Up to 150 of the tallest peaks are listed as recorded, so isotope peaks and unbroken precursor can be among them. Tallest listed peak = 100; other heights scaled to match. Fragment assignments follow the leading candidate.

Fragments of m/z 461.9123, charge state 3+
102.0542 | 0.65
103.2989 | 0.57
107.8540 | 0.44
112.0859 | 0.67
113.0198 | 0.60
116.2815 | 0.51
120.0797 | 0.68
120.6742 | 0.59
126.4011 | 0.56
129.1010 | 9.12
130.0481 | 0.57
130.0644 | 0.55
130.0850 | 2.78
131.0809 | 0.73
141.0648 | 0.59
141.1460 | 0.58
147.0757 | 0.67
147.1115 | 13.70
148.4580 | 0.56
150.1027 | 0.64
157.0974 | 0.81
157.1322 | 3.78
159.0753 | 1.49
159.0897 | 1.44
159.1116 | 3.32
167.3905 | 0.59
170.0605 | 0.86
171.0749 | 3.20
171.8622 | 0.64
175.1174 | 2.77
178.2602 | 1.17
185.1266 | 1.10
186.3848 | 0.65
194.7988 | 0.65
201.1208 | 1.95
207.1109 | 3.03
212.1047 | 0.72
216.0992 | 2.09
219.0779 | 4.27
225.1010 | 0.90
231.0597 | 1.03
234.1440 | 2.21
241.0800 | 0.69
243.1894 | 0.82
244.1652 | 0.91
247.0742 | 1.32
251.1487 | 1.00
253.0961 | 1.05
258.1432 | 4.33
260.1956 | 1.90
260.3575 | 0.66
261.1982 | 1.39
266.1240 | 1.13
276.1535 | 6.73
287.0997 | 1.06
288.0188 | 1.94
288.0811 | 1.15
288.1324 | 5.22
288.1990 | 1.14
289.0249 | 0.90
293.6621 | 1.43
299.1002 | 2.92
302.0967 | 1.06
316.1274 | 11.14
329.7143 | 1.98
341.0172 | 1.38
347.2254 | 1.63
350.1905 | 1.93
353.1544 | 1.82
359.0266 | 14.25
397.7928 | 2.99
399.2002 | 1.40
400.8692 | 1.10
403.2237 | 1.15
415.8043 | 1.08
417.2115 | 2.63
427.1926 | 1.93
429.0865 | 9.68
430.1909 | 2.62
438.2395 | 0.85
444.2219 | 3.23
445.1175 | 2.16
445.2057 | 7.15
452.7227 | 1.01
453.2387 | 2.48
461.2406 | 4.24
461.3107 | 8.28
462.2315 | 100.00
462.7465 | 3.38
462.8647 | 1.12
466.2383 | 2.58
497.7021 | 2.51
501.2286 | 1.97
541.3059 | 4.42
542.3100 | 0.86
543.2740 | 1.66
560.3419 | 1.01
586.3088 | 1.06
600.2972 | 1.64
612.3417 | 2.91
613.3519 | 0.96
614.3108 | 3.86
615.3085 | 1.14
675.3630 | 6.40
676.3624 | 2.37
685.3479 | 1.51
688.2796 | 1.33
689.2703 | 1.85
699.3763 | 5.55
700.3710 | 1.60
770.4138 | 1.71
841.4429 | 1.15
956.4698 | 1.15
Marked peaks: 147.1115 y1 +K, 234.1440 y2 +S, 347.2254 y3 +I, 541.3059 y5 +GH, 612.3417 y6 +A, 699.3763 y7 +S, 350.1905 y7^2, 770.4138 y8 +A, 841.4429 y9 +A, 956.4698 y10 +D, 600.2972 y12^2 +KN[Deamidated], 185.1266 b2 +AL, 543.2740 b5 +KN[Deamidated]D, 614.3108 b6 +A, 685.3479 b7 +A, 129.1010 y1-H2O, 130.0850 y1-NH3, 157.1322 a2, 266.1240 internal-AGH, 302.0967 internal-N[Deamidated]DA, 353.1544 internal-SAGH, 430.1909 internal-KN[Deamidated]DA, 542.3100 y5 M+1, 615.3085 b6 M+1
Possible identities:
1) ALKN[Deamidated]DAASAGHISK [98%]
Modified residues: deamidation on N4 | Calculated monoisotopic mass: 1382.7154 Da | Mass error: -0.2 ppm | Explained intensity: 20% | Bonds covered: 10 of 13 | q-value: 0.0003 | Order not fixed by the main ion series: A1-L2, K3-N4, G10-H11

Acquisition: Sample details: organism: Saccharomyces cerevisiae. The digesting enzyme was trypsin. Fragmentation type: HCD.